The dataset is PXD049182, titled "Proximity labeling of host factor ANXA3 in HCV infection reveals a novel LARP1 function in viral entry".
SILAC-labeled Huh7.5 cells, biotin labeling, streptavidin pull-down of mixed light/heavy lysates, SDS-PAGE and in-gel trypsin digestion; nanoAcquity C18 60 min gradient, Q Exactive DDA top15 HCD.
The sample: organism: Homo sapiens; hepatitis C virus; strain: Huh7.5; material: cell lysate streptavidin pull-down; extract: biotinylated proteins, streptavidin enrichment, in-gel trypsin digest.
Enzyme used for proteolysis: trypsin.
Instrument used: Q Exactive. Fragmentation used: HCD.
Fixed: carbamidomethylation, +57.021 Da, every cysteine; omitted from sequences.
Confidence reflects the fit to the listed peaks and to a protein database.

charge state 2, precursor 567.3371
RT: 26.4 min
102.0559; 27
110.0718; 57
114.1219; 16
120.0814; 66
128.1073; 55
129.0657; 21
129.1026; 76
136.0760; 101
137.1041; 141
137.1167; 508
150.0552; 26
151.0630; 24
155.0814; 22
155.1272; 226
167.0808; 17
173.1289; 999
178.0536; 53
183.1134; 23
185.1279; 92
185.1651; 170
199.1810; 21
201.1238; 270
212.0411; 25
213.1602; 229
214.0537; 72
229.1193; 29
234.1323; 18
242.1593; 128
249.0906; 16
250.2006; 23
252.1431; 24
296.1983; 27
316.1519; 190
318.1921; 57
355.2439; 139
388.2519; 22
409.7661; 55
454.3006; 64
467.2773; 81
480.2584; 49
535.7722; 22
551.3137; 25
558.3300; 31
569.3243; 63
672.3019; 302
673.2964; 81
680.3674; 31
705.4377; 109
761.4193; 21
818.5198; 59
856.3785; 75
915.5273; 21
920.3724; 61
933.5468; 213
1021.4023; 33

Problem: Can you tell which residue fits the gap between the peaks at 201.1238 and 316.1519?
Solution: Gap: 115.0281 | Match: aspartate (D) | Residue mass: 115.0269

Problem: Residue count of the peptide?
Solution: Residues: 9.

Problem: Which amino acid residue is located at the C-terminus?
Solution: Residue: lysine (K).

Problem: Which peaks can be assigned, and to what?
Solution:
m/z 155.1272: y_1 +K[Label:13C(6)15N(2)]
m/z 318.1921: y_2 +Y
m/z 454.3006: y_3 +K[Label:13C(6)15N(2)]
m/z 569.3243: y_4 +D
m/z 705.4377: y_5 +K[Label:13C(6)15N(2)]
m/z 818.5198: y_6 +L
m/z 409.7661: y_6^2
m/z 933.5468: y_7 +D
m/z 467.2773: y_7^2
m/z 201.1238: b_2 +SI
m/z 316.1519: b_3 +D
m/z 680.3674: b_6 +LK[Label:13C(6)15N(2)]D
m/z 137.1167: y_1-H2O
m/z 551.3137: y_4-H2O
m/z 183.1134: b_2-H2O
m/z 173.1289: a_2
m/z 558.3300: parent-H2O^2
m/z 229.1193: int. ID
m/z 250.2006: int. LK[Label:13C(6)15N(2)]
m/z 252.1431: int. K[Label:13C(6)15N(2)]D
m/z 388.2519: int. K[Label:13C(6)15N(2)]DK[Label:13C(6)15N(2)]
m/z 480.2584: int. DLK[Label:13C(6)15N(2)]D
m/z 136.0760: immonium Y

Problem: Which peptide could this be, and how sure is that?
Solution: SIDLK[Label:13C(6)15N(2)]DK[Label:13C(6)15N(2)]YK[Label:13C(6)15N(2)] - high, 99%